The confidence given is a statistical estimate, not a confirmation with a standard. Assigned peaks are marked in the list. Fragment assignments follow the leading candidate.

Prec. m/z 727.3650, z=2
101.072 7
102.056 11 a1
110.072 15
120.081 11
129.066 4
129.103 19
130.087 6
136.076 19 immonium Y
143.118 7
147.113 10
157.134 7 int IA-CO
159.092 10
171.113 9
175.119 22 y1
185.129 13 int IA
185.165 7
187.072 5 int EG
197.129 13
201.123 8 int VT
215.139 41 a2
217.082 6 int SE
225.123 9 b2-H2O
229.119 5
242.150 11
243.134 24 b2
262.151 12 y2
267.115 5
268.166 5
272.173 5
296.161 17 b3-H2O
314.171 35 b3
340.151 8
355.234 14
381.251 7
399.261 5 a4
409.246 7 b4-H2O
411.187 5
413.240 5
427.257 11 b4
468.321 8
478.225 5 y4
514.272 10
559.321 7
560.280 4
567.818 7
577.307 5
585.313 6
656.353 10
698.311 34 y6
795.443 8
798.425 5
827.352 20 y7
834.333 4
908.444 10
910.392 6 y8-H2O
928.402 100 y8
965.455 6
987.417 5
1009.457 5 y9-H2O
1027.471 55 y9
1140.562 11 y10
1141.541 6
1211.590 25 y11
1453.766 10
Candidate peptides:
* EIALVTEGYSESR (prob. 0.99)
Calculated monoisotopic mass: 1452.7096 Da
Matched intensity: 63%
Backbone bonds with an ion: 9 of 12
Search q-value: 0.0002
Protein: Uncharacterized protein (Tb08.28F14.240, Q57W86)
Organism: Trypanosoma brucei

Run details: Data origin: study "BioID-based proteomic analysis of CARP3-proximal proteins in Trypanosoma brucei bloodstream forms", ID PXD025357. The analysed material came from Trypanosoma brucei. Sample conditions: material: cells; time: bloodstream form. The proteins were cleaved with trypsin. The instrument used was Q Exactive. Multiply charged fragments may be listed at their singly charged m/z, since the data were charge-deconvoluted.